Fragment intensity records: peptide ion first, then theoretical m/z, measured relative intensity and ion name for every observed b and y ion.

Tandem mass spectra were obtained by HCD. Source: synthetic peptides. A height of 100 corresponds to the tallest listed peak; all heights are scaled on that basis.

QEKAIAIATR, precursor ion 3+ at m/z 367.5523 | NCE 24
mz:174.106 | I:2 | ion:y3 2+
mz:175.119 | I:8 | ion:y1
mz:229.124 | I:1 | ion:b4 2+
mz:230.648 | I:7 | ion:y4 2+
mz:258.108 | I:1 | ion:b2
mz:266.166 | I:1 | ion:y5 2+
mz:276.167 | I:16 | ion:y2
mz:285.666 | I:1 | ion:b5 2+
mz:321.184 | I:2 | ion:b6 2+
mz:347.204 | I:100 | ion:y3
mz:377.727 | I:1 | ion:b7 2+
mz:386.203 | I:1 | ion:b3
mz:422.274 | I:1 | ion:y8 2+
mz:457.241 | I:6 | ion:b4
mz:460.288 | I:46 | ion:y4
mz:486.795 | I:1 | ion:y9 2+
mz:531.325 | I:32 | ion:y5
mz:570.325 | I:4 | ion:b5
mz:641.362 | I:12 | ion:b6
mz:644.409 | I:3 | ion:y6
mz:715.446 | I:2 | ion:y7
mz:754.446 | I:1 | ion:b7

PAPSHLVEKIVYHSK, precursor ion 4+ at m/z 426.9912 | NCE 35
mz:147.113 | I:31 | ion:y1
mz:169.097 | I:90 | ion:b2
mz:186.106 | I:3 | ion:y3 2+
mz:234.145 | I:57 | ion:y2
mz:245.624 | I:38 | ion:b5 2+
mz:266.150 | I:4 | ion:b3
mz:267.637 | I:3 | ion:y4 2+
mz:302.166 | I:24 | ion:b6 2+
mz:317.171 | I:11 | ion:y5 2+
mz:358.210 | I:4 | ion:b10 3+
mz:371.204 | I:77 | ion:y3
mz:373.713 | I:9 | ion:y6 2+
mz:416.222 | I:7 | ion:b8 2+
mz:437.761 | I:14 | ion:y7 2+
mz:445.587 | I:3 | ion:b12 3+
mz:451.594 | I:4 | ion:y11 3+
mz:480.269 | I:15 | ion:b9 2+
mz:480.605 | I:4 | ion:y12 3+
mz:490.241 | I:43 | ion:b5
mz:502.282 | I:10 | ion:y8 2+
mz:512.956 | I:28 | ion:y13 3+
mz:534.267 | I:86 | ion:y4
mz:536.635 | I:5 | ion:y14 3+
mz:536.811 | I:2 | ion:b10 2+
mz:551.816 | I:15 | ion:y9 2+
mz:603.325 | I:15 | ion:b6
mz:608.358 | I:14 | ion:y10 2+
mz:633.336 | I:100 | ion:y5
mz:667.877 | I:3 | ion:b12 2+
mz:676.888 | I:8 | ion:y11 2+
mz:702.393 | I:11 | ion:b7
mz:720.404 | I:22 | ion:y12 2+
mz:746.420 | I:41 | ion:y6
mz:768.930 | I:5 | ion:y13 2+
mz:831.436 | I:10 | ion:b8
mz:874.515 | I:12 | ion:y7
mz:1003.557 | I:10 | ion:y8
mz:1102.625 | I:7 | ion:y9
mz:1215.710 | I:4 | ion:y10

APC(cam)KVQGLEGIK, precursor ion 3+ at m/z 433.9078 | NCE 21
mz:147.113 | I:8 | ion:y1
mz:169.097 | I:12 | ion:b2
mz:260.197 | I:1 | ion:y2
mz:317.218 | I:5 | ion:y3
mz:329.128 | I:2 | ion:b3
mz:342.679 | I:1 | ion:b6 2+
mz:372.716 | I:1 | ion:y7 2+
mz:422.250 | I:1 | ion:y8 2+
mz:427.731 | I:6 | ion:b8 2+
mz:446.261 | I:4 | ion:y4
mz:457.223 | I:1 | ion:b4
mz:486.298 | I:7 | ion:y9 2+
mz:492.253 | I:2 | ion:b9 2+
mz:520.763 | I:4 | ion:b10 2+
mz:556.291 | I:1 | ion:b5
mz:559.345 | I:1 | ion:y5
mz:566.313 | I:100 | ion:y10 2+
mz:577.305 | I:2 | ion:b11 2+
mz:614.840 | I:77 | ion:y11 2+
mz:616.366 | I:11 | ion:y6
mz:744.425 | I:3 | ion:y7
mz:843.493 | I:3 | ion:y8
mz:971.588 | I:1 | ion:y9
mz:1040.519 | I:2 | ion:b10

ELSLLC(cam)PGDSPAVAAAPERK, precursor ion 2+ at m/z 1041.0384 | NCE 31
mz:147.113 | I:1 | ion:y1
mz:243.134 | I:7 | ion:b2
mz:303.214 | I:3 | ion:y2
mz:330.166 | I:16 | ion:b3
mz:443.250 | I:17 | ion:b4
mz:529.309 | I:20 | ion:y4
mz:556.334 | I:12 | ion:b5
mz:600.346 | I:10 | ion:y5
mz:671.383 | I:8 | ion:y6
mz:683.360 | I:19 | ion:y14 2+
mz:716.365 | I:5 | ion:b6
mz:742.421 | I:15 | ion:y7
mz:763.375 | I:22 | ion:y15 2+
mz:819.917 | I:5 | ion:y16 2+
mz:841.489 | I:3 | ion:y8
mz:876.459 | I:4 | ion:y17 2+
mz:912.526 | I:1 | ion:y9
mz:919.975 | I:6 | ion:y18 2+
mz:985.466 | I:1 | ion:b9
mz:1009.579 | I:15 | ion:y10
mz:1072.498 | I:2 | ion:b10
mz:1096.611 | I:27 | ion:y11
mz:1211.638 | I:4 | ion:y12
mz:1268.659 | I:7 | ion:y13
mz:1339.656 | I:1 | ion:b13
mz:1365.712 | I:100 | ion:y14
mz:1525.743 | I:34 | ion:y15
mz:1638.827 | I:7 | ion:y16

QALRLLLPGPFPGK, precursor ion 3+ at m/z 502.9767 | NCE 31
mz:147.113 | I:21 | ion:y1
mz:204.134 | I:7 | ion:y2
mz:273.158 | I:4 | ion:y5 2+
mz:291.690 | I:3 | ion:b5 2+
mz:301.187 | I:61 | ion:y3
mz:348.232 | I:9 | ion:b6 2+
mz:350.195 | I:72 | ion:y7 2+
mz:448.255 | I:4 | ion:y4
mz:545.308 | I:19 | ion:y5
mz:582.372 | I:11 | ion:b5
mz:602.330 | I:34 | ion:y6
mz:652.398 | I:4 | ion:b12 2+
mz:654.414 | I:4 | ion:y12 2+
mz:689.932 | I:3 | ion:y13 2+
mz:695.456 | I:41 | ion:b6
mz:699.382 | I:100 | ion:y7
mz:808.540 | I:36 | ion:b7

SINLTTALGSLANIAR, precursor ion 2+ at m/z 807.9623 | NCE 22
mz:175.119 | I:12 | ion:y1
mz:201.123 | I:11 | ion:b2
mz:246.156 | I:11 | ion:y2
mz:315.166 | I:18 | ion:b3
mz:428.250 | I:13 | ion:b4
mz:473.283 | I:16 | ion:y4
mz:529.298 | I:15 | ion:b5
mz:544.320 | I:19 | ion:y5
mz:657.404 | I:9 | ion:y6
mz:701.383 | I:12 | ion:b7
mz:707.904 | I:7 | ion:y14 2+
mz:744.436 | I:22 | ion:y7
mz:801.458 | I:100 | ion:y8
mz:814.467 | I:17 | ion:b8
mz:914.542 | I:53 | ion:y9
mz:985.579 | I:23 | ion:y10
mz:1086.627 | I:24 | ion:y11
mz:1187.674 | I:27 | ion:y12

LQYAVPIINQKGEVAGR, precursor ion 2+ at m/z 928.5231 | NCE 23
mz:242.150 | I:8 | ion:b2
mz:405.213 | I:6 | ion:b3
mz:476.250 | I:18 | ion:b4
mz:575.319 | I:39 | ion:b5
mz:588.310 | I:3 | ion:y6
mz:641.367 | I:24 | ion:y12 2+
mz:690.902 | I:7 | ion:y13 2+
mz:726.420 | I:8 | ion:y14 2+
mz:807.952 | I:19 | ion:y15 2+
mz:958.506 | I:6 | ion:y9
mz:1071.591 | I:3 | ion:y10
mz:1281.727 | I:100 | ion:y12
mz:1380.796 | I:5 | ion:y13
mz:1451.833 | I:2 | ion:y14
mz:1614.896 | I:2 | ion:y15

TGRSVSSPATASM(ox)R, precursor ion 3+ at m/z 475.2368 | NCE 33
mz:158.092 | I:2 | ion:b3 2+
mz:175.119 | I:20 | ion:y1
mz:315.178 | I:10 | ion:b3
mz:322.154 | I:4 | ion:y2
mz:338.175 | I:3 | ion:b7 2+
mz:375.184 | I:34 | ion:y7 2+
mz:386.701 | I:10 | ion:b8 2+
mz:402.210 | I:3 | ion:b4
mz:409.186 | I:25 | ion:y3
mz:422.220 | I:4 | ion:b9 2+
mz:480.223 | I:37 | ion:y4
mz:501.278 | I:18 | ion:b5
mz:581.271 | I:76 | ion:y5
mz:588.310 | I:58 | ion:b6
mz:652.308 | I:41 | ion:y6
mz:675.342 | I:100 | ion:b7
mz:749.361 | I:20 | ion:y7
mz:843.432 | I:18 | ion:b9